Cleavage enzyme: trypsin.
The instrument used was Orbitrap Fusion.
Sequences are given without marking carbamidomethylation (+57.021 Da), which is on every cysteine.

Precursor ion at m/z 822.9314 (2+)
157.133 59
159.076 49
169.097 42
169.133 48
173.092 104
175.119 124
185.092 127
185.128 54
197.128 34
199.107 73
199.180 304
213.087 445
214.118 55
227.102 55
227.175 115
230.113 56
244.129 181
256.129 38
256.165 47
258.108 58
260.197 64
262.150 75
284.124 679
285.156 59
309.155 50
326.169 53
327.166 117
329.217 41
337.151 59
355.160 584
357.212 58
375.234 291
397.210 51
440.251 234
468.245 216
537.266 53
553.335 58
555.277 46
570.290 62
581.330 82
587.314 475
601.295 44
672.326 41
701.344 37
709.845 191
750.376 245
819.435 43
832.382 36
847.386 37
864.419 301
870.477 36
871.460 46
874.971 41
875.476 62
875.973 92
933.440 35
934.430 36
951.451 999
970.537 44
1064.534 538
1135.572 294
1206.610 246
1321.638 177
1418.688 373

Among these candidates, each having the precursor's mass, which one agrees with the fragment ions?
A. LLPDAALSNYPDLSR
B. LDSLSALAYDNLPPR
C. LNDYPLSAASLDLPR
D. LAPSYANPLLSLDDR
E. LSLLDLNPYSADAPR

A = LLPDAALSNYPDLSR.

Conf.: confident
Ion assignments: 157.133 (int. AL-CO); 175.119 (y1); 185.092 (int. PD-CO); 185.128 (int. AL); 199.180 (a2); 213.087 (int. PD); 227.175 (b2); 256.165 (int. AAL); 258.108 (int. DAA); 262.150 (y2); 284.124 (int. PDA); 326.169 (int. LPD); 355.160 (int. PDAA); 375.234 (y3); 397.210 (int. LPDA); 468.245 (int. PDAAL); 553.335 (a6); 555.277 (int. PDAALS); 570.290 (y5-NH3); 581.330 (b6); 587.314 (y5); 709.845 (y13++); 750.376 (y6); 847.386 (y7-NH3); 864.419 (y7); 933.440 (y8-H2O); 934.430 (y8-NH3); 951.451 (y8); 1064.534 (y9); 1135.572 (y10); 1206.610 (y11); 1321.638 (y12); 1418.688 (y13)